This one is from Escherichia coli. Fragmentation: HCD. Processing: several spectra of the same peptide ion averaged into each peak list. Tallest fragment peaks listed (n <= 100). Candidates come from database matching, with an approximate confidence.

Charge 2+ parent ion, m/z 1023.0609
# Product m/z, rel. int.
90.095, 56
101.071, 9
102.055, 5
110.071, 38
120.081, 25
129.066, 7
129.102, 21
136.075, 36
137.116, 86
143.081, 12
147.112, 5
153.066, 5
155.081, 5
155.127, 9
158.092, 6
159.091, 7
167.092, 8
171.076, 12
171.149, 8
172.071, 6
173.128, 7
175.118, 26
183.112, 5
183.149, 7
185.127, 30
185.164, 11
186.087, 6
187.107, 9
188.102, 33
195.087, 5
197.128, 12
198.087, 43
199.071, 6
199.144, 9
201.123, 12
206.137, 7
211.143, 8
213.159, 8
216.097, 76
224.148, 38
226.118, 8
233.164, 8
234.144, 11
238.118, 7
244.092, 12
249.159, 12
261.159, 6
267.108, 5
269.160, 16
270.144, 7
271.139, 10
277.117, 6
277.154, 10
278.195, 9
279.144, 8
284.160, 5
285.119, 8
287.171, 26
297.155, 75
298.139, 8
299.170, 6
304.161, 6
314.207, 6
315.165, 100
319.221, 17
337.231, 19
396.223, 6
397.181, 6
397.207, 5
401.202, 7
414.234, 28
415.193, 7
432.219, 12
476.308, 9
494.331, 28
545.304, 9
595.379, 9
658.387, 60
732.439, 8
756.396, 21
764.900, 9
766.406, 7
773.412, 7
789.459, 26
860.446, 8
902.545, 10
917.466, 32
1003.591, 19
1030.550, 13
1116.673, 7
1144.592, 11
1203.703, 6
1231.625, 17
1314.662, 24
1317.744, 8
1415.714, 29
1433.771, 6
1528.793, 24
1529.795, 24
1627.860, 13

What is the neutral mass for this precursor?
2044.107 Da, obtained as 2 × (m/z − 1.00728).

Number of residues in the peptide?
A total of 18 residues.

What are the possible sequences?
SK[Label:13C(6)15N(2)]IFEDNSLTIGHTPLVR[Label:13C(6)15N(4)]
Estimated probability: 99%
Also possible: none

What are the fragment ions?
internal-NSL at 315.17, internal-NSL-H2O at 297.16, imm H at 110.07, b(2) at 224.15, y(1) at 185.13, y(4) at 494.33, y(7) at 789.46, imm F at 120.08, b(3) at 337.23, y(9) at 1003.59, b(3)-H2O at 319.22, y(8) at 902.55, y(5) at 595.38, y(6) at 732.44, y(12) at 1317.74, y(10) at 1116.67, b(2)-H2O at 206.14, y(11) at 1203.70, imm E at 102.06

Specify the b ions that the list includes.
b2 and b3.

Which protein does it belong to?
Cysteine synthase A (cysK, P0ABK5), residues 2 to 19.

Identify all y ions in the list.
y1, y4, y5, y6, y7, y8, y9, y10, y11 and y12.